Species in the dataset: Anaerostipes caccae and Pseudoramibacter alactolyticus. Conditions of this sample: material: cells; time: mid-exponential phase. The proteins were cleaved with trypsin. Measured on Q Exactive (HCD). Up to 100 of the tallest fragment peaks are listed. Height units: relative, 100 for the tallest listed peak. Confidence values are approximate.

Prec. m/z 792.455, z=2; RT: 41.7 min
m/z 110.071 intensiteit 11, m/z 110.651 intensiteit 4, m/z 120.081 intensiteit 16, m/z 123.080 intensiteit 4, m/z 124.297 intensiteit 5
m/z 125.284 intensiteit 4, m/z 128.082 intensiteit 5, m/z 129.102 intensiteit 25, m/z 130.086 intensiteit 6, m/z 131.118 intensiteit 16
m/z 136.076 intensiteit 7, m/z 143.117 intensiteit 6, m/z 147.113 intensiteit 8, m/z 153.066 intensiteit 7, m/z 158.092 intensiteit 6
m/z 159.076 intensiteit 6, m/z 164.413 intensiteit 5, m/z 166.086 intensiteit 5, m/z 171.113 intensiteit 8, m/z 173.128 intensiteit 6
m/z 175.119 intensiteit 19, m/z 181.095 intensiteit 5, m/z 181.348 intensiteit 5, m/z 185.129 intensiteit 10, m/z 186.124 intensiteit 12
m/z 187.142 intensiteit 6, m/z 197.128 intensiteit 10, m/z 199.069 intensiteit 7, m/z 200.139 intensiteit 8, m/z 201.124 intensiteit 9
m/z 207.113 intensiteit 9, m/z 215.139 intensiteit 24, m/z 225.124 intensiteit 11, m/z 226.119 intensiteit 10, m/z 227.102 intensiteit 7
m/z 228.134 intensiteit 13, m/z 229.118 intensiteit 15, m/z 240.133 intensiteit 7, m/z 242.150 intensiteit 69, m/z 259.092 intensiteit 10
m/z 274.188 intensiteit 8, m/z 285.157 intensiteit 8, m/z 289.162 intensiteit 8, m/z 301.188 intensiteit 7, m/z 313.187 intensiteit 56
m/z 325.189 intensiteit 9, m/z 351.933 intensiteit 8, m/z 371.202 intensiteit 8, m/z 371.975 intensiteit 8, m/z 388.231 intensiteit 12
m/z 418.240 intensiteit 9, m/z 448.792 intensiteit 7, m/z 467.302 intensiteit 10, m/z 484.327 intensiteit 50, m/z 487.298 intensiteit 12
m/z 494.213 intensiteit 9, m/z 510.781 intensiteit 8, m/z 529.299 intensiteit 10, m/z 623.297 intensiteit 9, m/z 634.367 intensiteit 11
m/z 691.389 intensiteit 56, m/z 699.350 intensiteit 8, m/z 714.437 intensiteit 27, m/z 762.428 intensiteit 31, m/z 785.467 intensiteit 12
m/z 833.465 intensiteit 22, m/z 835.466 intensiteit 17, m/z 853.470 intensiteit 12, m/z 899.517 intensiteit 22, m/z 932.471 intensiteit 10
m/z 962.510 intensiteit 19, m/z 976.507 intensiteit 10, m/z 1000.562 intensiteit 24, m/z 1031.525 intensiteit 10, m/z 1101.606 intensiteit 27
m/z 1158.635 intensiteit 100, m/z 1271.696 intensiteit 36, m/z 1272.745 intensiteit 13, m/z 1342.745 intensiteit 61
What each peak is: 175.119 (y1+); 274.188 (y2+); 484.327 (y4+); 714.437 (y6+); 785.467 (y7+); 899.517 (y8+); 1000.562 (y9+); 1101.606 (y10+); 1158.635 (y11+); 1271.696 (y12+); 1342.745 (y13+); 242.150 (b2+); 313.187 (b3+); 158.092 (y1-NH3+); 467.302 (y4-NH3+); 225.124 (b2-NH3+); 143.117 (internal-LG-CO); 159.076 (internal-GT); 171.113 (internal-LG); 185.129 (internal-AL); 197.128 (internal-VP)
Top candidate: LQALGTTNAMVPIVR - very high, 99%
Modifications: none; Molecular formula: C69H122N20O20S; Intensity explained: 48%; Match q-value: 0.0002; Organism: Anaerostipes caccae; Residues the ladder does not order: L1-Q2, M10-V11, P12-I13